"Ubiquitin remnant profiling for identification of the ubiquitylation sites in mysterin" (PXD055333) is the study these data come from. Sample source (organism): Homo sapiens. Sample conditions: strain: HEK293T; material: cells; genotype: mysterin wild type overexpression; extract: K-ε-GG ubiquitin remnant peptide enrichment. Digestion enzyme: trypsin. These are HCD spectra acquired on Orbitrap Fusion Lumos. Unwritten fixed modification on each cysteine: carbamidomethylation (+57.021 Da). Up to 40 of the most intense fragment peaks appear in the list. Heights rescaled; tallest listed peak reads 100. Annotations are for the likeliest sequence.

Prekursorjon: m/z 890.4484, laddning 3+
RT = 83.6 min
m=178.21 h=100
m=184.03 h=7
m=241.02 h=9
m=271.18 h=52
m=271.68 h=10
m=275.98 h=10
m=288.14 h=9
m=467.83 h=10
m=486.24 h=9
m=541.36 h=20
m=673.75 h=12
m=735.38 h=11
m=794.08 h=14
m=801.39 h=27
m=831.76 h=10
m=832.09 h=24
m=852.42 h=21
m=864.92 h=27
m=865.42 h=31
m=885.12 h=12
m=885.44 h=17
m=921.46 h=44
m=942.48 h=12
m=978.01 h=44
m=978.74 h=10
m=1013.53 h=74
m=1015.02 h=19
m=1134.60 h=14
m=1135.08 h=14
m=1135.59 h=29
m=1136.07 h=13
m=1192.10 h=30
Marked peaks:
541.36,y4+
271.18,y4++
735.38,y14++
864.92,y16++
921.46,y17++
978.01,y18++
1013.53,y19++
1134.60,y20++
1192.10,y21++
885.44,b17++
865.42,y16++ isotope
Proposed peptides:
1) SAQDK[+114.0429]ALLQMVEAAGAAEDDPLRR (90%)
Formula: C110H185N35O40S
Intensity explained: 49%
Protein: Anion exchange protein 2 (SLC4A2, P04920)
Position in protein: 654-677
Species: Homo sapiens
Order not shown by the fragments: S1-Q3, Q9-M10, V11-A17, E18-D20, P21-R24